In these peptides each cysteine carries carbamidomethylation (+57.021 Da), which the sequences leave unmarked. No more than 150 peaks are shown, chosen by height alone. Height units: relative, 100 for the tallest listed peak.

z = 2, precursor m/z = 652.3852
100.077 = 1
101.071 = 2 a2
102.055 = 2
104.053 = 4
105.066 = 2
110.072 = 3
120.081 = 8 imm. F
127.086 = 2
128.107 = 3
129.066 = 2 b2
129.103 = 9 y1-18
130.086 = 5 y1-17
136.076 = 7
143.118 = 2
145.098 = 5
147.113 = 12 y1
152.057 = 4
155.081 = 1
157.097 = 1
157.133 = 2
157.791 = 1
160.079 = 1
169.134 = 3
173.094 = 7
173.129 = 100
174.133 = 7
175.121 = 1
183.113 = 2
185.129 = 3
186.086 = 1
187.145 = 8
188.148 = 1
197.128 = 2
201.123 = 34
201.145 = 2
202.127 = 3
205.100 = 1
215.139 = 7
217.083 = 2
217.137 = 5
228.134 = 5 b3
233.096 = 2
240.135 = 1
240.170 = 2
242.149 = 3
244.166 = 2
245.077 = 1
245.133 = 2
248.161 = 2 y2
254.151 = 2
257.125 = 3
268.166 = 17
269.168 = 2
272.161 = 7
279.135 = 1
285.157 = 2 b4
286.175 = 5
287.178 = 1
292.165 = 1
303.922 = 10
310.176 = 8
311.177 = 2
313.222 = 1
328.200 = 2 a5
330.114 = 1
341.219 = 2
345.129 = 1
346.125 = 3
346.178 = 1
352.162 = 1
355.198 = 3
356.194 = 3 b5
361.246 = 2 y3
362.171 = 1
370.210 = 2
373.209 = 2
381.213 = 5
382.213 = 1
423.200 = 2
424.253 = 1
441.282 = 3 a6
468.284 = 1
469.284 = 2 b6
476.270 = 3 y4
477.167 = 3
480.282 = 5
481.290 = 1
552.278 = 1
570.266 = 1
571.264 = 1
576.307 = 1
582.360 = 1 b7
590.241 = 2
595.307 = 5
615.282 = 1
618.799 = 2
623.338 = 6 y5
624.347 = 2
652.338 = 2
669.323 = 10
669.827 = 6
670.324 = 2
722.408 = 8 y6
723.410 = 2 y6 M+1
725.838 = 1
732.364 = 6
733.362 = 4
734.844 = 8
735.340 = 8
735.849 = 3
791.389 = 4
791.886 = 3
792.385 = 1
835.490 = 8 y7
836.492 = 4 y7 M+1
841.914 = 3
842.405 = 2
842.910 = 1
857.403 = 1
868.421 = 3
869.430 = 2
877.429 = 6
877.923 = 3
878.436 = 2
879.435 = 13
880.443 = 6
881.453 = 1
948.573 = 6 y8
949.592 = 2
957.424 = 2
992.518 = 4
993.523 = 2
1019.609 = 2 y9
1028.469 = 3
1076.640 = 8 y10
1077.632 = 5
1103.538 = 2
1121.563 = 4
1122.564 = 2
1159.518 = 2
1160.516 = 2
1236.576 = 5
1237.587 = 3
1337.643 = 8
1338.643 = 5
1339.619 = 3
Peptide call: GAVGALLVFDLTK
ID confidence: firm
Could also be: n/a
Chemical formula: C61H102N14O17
Calculated monoisotopic mass: 1302.7547 Da
Precursor mass error: +0.9 ppm
Bonds covered: 11 of 12
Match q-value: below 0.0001
Protein match: Ras-related protein Rab-25 (Rab25, Q9WTL2)
Organism: Mus musculus
Neutral mass: 1302.756 Da

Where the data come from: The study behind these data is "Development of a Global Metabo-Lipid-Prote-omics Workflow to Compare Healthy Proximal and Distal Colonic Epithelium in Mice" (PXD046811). The material is from Mus musculus. Proteolytic enzyme: trypsin. Instrument = Q Exactive HF-X; fragmentation = HCD.